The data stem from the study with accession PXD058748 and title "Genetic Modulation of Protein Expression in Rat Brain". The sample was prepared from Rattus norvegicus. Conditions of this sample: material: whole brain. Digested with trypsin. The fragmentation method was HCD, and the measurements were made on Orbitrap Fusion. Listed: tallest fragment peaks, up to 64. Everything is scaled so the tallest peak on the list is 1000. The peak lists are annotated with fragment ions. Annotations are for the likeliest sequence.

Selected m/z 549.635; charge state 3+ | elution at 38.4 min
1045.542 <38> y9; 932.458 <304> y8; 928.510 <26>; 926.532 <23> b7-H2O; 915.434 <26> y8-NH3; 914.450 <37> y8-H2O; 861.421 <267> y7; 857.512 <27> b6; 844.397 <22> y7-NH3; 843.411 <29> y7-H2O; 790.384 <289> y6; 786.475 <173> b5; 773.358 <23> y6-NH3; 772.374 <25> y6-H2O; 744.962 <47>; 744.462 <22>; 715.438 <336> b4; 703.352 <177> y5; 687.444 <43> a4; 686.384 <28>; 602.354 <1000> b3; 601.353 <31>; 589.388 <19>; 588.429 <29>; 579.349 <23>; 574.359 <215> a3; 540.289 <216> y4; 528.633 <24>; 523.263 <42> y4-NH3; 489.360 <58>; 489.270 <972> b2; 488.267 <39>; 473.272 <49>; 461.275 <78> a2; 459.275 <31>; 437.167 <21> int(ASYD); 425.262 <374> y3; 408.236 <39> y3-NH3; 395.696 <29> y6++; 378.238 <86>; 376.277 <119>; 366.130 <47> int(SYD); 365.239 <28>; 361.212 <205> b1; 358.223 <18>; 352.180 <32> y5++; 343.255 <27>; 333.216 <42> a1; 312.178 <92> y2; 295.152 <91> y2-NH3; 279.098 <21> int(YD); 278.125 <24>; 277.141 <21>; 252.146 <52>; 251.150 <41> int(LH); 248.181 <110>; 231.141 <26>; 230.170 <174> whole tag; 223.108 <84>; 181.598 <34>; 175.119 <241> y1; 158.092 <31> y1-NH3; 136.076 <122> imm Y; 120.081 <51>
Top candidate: (tmt)-MQLLAASYDLHR - secure, 99%
PTMs: a TMT 6/10/11-plex tag on the N-terminus
Elemental formula: C70[13C]4H120N19[15N]O20S
Share of listed intensity explained: 84%
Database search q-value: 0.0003
Stretches of unproven order: none